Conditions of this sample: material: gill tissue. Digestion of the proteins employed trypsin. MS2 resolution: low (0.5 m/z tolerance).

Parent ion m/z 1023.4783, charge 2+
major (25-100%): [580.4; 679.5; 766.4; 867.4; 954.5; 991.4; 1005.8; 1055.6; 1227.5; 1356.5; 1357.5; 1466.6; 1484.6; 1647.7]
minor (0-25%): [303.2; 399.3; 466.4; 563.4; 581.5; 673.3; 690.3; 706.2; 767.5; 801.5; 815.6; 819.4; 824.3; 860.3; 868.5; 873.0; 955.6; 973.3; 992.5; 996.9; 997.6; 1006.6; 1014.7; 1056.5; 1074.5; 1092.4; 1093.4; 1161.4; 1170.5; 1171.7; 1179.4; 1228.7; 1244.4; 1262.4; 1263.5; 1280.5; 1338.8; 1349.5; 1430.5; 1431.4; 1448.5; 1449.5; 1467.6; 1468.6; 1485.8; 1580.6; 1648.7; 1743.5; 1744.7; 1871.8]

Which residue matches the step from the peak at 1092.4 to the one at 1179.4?
The observed gap, 87.0, agrees with the residue mass of serine (S), 87.0.

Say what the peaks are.
y4 (580.4); y11 (1227.5); y9 (1055.6); y6 (766.4); y12 (1356.5); y8 (954.5); y7 (867.4); b9 (991.4); b14 (1466.6); y14 (1647.7); y12 M+1 (1357.5); y13 (1484.6); y11 M+1 (1228.7); y9 M+1 (1056.5); p-H2O(2+) (1014.7); y3 (466.4); b9 M+1 (992.5); y6 M+1 (767.5); y4 M+1 (581.5); y10 (1170.5); b7 (819.4); y14 M+1 (1648.7); b10 (1092.4); y8 M+1 (955.6); b15 (1580.6); y13 M+1 (1485.8); b11 (1179.4); b10 M+1 (1093.4); b6 (690.3); y7 M+1 (868.5); b12 (1280.5); y15-H2O(2+) (873.0); y12-H2O (1338.8); b17 (1871.8); b4 (399.3); b13-H2O (1349.5); y15-H2O (1744.7); y14(2+) (824.3); y14-H2O(2+) (815.6); b7-H2O (801.5); b10-H2O (1074.5); b6-NH3 (673.3); y2 (303.2)

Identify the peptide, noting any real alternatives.
IGIDYQEGDTSTSVNYQR
Probability correct: 99%